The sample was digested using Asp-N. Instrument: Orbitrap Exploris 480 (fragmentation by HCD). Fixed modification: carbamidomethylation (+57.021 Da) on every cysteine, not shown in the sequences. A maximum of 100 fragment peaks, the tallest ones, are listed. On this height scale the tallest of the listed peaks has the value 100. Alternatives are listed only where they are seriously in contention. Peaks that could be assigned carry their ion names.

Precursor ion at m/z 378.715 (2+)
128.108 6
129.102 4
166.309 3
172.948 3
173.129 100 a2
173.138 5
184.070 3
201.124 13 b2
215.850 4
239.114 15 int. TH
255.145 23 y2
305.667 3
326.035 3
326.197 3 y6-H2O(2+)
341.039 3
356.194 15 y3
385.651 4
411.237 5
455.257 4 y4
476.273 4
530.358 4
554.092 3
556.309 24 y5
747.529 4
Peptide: SITVTHV (secure, 99%)
Mods: none
Theoretical neutral mass: 755.4178 Da
Intensity explained: 76%
Bond coverage: 4 of 6
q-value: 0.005
Observed mass: 755.415 Da
Specificity: one end was not made by the enzyme
Residues the ladder does not order: S1-I2, H6-V7